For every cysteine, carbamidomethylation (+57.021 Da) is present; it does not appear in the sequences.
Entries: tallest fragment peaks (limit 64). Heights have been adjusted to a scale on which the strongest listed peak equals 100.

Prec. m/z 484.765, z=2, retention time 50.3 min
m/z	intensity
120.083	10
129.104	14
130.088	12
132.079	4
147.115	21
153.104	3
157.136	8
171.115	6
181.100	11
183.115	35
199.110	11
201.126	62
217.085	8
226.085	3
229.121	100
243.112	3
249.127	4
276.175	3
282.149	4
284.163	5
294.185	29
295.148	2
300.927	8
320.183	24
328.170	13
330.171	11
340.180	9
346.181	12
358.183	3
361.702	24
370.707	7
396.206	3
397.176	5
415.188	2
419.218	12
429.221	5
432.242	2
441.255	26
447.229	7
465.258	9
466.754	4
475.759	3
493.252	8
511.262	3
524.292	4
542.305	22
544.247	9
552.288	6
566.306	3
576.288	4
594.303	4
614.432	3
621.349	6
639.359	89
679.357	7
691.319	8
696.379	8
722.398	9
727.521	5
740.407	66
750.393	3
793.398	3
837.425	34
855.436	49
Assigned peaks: b2 at 229.121, y5 at 639.359, y6 at 740.407, a2 at 201.126, y7 at 855.436, y7-H2O at 837.425, y2 at 294.185, y3 at 441.255, y6-H2O++ at 361.702, y5++ at 320.183, y4 at 542.305, y1 at 147.115, y1-H2O at 129.104, int PTF-H2O at 328.170, int PTF at 346.181, y7-H2O++ at 419.218, y1-NH3 at 130.088, int TP at 199.110, int TP-H2O at 181.100, b3 at 330.171, immonium F at 120.083, y6-H2O at 722.398, int DT at 217.085, int PTFF at 493.252, y6++ at 370.707, int TPTF at 447.229, y5-H2O at 621.349, int TP-CO at 171.115, y4-H2O at 524.292, int TF at 249.127, prec-H2O++ at 475.759, y2-H2O at 276.175, int FF at 295.148, int DTPT at 415.188
Proposed sequence: LDTPTFFK (confidence 99%)
Modified residues: none; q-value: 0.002; Measured neutral mass: 967.515 Da; Order not shown by the fragments: none

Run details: Sample conditions: material: bacterial cells; medium: meat simulation medium; time: exponential growth phase. Protease used: trypsin. Acquisition details: instrument Q Exactive HF-X, fragmentation HCD.